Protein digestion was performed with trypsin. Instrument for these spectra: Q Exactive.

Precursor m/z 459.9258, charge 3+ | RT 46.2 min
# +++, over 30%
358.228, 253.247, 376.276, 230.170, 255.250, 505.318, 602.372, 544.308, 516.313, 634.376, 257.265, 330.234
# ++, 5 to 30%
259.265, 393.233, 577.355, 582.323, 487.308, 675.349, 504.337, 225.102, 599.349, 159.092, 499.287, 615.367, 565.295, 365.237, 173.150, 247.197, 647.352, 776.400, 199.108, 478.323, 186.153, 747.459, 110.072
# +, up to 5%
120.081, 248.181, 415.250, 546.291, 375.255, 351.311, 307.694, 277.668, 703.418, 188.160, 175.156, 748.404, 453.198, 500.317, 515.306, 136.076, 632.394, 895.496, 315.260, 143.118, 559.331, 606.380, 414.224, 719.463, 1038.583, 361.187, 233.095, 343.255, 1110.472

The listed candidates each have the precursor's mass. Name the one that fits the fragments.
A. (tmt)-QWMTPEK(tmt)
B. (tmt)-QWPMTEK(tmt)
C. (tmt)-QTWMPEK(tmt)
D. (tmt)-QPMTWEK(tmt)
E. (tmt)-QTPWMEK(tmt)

Answer: A

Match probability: 99%
Ion assignments:
376.276,y1
505.318,y2
602.372,y3
703.418,y4
358.228,b1
544.308,b2
675.349,b3
776.400,b4
487.308,y2-H2O
330.234,a1
516.313,a2
647.352,a3
748.404,a4
199.108,internal TP
233.095,internal MT
159.092,imm. W
230.170,tag ion